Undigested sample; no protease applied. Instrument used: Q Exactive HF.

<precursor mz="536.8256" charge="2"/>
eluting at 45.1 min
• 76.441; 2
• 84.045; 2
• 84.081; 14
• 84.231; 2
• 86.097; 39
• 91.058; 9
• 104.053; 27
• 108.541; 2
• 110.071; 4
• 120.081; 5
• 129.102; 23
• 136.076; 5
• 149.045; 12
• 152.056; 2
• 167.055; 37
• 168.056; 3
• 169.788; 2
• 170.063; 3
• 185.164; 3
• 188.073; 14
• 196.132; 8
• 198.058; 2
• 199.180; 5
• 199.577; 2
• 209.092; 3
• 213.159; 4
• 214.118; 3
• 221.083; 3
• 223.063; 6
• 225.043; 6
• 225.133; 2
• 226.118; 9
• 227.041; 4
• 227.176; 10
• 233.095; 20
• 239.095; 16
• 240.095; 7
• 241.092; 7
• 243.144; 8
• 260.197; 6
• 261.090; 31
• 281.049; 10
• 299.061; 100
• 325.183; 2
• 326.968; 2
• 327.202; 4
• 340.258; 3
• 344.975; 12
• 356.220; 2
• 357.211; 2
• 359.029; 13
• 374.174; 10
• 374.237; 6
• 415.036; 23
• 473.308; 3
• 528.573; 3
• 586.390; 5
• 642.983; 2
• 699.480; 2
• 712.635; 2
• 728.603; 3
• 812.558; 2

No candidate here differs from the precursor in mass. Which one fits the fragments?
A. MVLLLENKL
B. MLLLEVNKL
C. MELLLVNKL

Pick C, MELLLVNKL. Count of matched b and y ions: 2 for A, 3 for B and 8 for C.

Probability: 99%
Peak identities:
ion	m/z
imm. L/I	86.097
b(2)	261.090
imm. M	104.053
a(2)	233.095
imm. K-NH3	84.081
b(3)	374.174
y(2)	260.197
y(3)	374.237
y(5)	586.390
internal LVN	327.202
internal LLL	340.258
y(4)	473.308
y(7)	812.558
y(6)	699.480
y(3)-NH3	357.211
internal ELL	356.220
imm. E-H2O	84.045